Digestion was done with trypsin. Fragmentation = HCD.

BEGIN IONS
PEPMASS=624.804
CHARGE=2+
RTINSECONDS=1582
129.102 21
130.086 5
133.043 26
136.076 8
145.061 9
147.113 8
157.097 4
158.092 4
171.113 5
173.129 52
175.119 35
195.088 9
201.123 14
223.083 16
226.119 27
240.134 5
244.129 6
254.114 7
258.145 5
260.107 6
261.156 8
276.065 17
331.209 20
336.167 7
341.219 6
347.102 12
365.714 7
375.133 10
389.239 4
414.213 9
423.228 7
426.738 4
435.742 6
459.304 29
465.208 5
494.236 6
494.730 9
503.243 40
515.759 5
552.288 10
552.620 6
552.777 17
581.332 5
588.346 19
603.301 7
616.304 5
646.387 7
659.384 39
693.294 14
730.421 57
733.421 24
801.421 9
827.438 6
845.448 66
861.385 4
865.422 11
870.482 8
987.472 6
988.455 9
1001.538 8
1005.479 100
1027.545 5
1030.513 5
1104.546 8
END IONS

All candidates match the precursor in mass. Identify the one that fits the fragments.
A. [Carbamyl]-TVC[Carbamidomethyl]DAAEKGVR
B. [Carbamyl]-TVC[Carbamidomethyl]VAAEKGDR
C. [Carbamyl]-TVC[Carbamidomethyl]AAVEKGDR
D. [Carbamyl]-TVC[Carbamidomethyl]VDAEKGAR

A = [Carbamyl]-TVC[Carbamidomethyl]DAAEKGVR.

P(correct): 99%
Marked peaks:
int(GV-CO)	129.102
Imm-C(cam)	133.043
b(1)	145.061
int(GV)	157.097
y(1)-NH3	158.092
y(1)	175.119
b(2)-H2O	226.119
int(EK-H2O)	240.134
b(2)	244.129
int(EK)	258.145
int(VC[Carbamidomethyl])	260.107
int(C[Carbamidomethyl]D)	276.065
y(3)	331.209
int(C[Carbamidomethyl]DA)	347.102
y(7)++	365.714
int(VC[Carbamidomethyl]D)	375.133
y(8)++	423.228
y(4)	459.304
y(9)-H2O++	494.236
y(9)-NH3++	494.730
y(9)++	503.243
y(10)++	552.777
y(5)	588.346
y(6)	659.384
y(7)	730.421
y(8)-H2O	827.438
y(8)	845.448
y(9)-H2O	987.472
y(9)-NH3	988.455
y(9)	1005.479
y(10)	1104.546